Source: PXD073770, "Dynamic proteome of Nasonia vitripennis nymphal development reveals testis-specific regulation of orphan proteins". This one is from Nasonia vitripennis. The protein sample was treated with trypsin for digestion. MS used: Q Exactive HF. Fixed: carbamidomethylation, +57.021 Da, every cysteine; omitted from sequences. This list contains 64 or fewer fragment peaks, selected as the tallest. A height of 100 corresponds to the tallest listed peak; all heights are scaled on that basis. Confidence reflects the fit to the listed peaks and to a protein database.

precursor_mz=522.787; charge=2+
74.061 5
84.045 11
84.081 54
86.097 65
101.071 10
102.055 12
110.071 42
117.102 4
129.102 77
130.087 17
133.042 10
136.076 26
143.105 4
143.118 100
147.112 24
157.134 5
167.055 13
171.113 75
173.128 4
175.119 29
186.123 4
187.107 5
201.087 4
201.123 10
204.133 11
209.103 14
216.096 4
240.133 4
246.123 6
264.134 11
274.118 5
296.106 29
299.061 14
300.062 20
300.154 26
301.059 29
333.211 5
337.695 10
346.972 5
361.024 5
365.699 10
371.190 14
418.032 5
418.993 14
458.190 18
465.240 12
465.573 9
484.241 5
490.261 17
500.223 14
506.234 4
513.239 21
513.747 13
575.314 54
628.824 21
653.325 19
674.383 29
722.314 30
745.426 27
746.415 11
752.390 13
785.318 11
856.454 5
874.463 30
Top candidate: AVEAVGNASVK [firm]
Chemical formula: C44H77N13O16
Monoisotopic mass: 1043.5611 Da
Bond coverage: 6 of 10
Order taken from the database: A1-V2, G6-A8, S9-V10
Assignments:
84.045: imm E-H2O
84.081: imm K-NH3
102.055: imm E
129.102: y1-H2O
130.087: y1-NH3
143.118: a2
147.112: y1
171.113: b2
300.154: b3
333.211: y3
337.695: y7 2+
371.190: b4
575.314: y6
674.383: y7
745.426: y8
856.454: y9-H2O
874.463: y9